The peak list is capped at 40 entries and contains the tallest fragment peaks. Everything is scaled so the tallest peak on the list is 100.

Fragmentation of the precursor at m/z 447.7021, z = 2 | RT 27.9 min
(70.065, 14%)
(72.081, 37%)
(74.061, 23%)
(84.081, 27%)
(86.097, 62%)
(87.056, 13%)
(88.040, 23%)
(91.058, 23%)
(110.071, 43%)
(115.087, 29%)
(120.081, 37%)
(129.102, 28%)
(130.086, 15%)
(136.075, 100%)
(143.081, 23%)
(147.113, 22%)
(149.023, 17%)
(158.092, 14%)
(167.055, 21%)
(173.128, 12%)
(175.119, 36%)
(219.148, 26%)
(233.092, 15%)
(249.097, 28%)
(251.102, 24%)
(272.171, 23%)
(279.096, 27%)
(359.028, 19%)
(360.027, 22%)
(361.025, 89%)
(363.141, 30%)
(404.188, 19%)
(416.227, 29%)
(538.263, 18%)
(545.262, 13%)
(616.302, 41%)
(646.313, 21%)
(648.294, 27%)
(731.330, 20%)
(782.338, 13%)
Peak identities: y1 +R at 175.119, y2 +P at 272.171, y4 +GS at 416.227, y5 +E at 545.262, y6 +A at 616.302, y7 +D at 731.330, b2 +YD at 279.096, y1-NH3 at 158.092, a2 at 251.102, Imm-P at 70.065, Imm-D at 88.040, Imm-Y at 136.075
Sequence: YDAEGSPR
Assignment confidence: firm, 99%
Modifications: none; Calculated mass: 893.3879 Da; Precursor mass error: +1.9 ppm; Protein: Protein SEY1 (SEY1, Q99287); Protein positions: 570-577; Species: Saccharomyces cerevisiae; Precursor neutral mass: 893.390 Da; Residues whose order the peaks leave open: G5-S6

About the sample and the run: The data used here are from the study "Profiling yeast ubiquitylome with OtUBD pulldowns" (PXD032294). The sample was taken from Saccharomyces cerevisiae. Recorded for this sample: material: whole cell lysate, affinity pulldown eluate; medium: YPD; time: mid-exponential phase. The proteins underwent trypsin digestion. Note that the instrument was Q Exactive.